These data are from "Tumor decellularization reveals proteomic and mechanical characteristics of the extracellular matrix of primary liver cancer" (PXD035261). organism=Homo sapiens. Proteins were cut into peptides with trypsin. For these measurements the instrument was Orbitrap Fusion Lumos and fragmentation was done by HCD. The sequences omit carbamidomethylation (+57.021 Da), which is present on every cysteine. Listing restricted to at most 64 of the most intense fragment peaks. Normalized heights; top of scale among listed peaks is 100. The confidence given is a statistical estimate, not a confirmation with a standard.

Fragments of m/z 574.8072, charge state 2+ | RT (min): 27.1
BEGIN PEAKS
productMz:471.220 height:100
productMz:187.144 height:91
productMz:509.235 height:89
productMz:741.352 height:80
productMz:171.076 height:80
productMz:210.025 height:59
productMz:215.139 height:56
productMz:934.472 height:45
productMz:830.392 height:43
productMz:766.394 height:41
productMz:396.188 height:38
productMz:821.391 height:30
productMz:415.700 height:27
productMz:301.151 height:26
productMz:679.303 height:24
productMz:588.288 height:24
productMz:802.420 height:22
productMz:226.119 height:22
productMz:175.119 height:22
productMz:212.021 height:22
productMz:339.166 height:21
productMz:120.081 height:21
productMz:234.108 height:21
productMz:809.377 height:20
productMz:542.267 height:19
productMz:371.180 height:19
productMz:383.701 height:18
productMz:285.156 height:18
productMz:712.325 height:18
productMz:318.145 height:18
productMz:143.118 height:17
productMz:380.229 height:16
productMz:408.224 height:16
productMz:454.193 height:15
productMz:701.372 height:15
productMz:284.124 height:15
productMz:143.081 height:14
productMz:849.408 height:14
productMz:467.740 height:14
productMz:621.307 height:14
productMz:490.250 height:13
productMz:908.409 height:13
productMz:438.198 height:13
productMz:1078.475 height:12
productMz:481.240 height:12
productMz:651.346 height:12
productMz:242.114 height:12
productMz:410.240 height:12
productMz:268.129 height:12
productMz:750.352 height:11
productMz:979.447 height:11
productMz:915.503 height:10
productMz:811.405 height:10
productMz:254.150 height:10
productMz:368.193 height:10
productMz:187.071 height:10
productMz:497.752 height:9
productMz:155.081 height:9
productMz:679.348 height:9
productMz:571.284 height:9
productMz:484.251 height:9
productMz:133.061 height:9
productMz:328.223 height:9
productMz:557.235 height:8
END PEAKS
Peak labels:
ion	m/z
y1	133.061
a2	187.144
b2	215.139
y2	234.108
b3	328.223
y8(2+)	467.740
y4	484.251
y5	621.307
y6	750.352
b7	802.420
y7	821.391
b8	915.503
y8	934.472
ID: TLLAEHHITN, near certain
Modifications: none | Calculated mass: 1147.5986 Da | Precursor mass error: +1.1 ppm | Bond coverage: 8 of 9 | Protein: Inhibin beta E chain (INHBE, P58166)